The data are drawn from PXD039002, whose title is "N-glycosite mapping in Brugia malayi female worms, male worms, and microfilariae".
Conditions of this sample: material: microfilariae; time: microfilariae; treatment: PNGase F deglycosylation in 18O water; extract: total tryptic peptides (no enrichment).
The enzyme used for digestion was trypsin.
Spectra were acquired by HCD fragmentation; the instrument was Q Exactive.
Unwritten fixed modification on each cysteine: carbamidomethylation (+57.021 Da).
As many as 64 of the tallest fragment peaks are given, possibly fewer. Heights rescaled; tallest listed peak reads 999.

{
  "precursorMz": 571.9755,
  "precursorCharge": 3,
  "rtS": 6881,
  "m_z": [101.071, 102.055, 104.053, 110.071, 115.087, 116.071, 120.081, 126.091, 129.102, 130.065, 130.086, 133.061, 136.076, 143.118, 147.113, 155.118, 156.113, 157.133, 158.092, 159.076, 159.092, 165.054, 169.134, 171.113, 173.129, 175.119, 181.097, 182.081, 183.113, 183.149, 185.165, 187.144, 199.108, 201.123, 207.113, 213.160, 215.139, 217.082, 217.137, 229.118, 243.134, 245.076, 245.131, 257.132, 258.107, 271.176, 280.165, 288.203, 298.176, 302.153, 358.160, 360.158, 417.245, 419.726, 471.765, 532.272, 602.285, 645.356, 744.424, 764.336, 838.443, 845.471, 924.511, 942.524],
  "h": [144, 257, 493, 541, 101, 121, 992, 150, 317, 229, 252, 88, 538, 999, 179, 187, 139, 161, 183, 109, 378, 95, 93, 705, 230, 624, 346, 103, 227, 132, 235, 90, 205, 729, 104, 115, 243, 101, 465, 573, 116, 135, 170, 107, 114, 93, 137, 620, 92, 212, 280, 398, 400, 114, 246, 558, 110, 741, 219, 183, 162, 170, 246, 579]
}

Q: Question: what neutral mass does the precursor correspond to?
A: It is 1712.905 Da, since (m/z − 1.00728) × 3 gives that value.

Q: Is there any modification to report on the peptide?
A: No, none.

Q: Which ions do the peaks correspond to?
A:
102.055 → imm E
104.053 → imm M
143.118 → a2
158.092 → y1-17
171.113 → b2
175.119 → y1
271.176 → y2-17
280.165 → internal PTV-18
288.203 → y2
298.176 → internal PTV
302.153 → b3
358.160 → internal DLE
360.158 → internal MID
417.245 → y3
471.765 → y8(2+)
532.272 → y4
645.356 → y5
744.424 → y6
845.471 → y7
924.511 → y8-18
942.524 → y8

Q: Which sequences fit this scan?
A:
  AVMIDLEPTVIDEIR, 99%

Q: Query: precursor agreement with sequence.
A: We calculate m/z 571.9746, so the error is +1.6 ppm.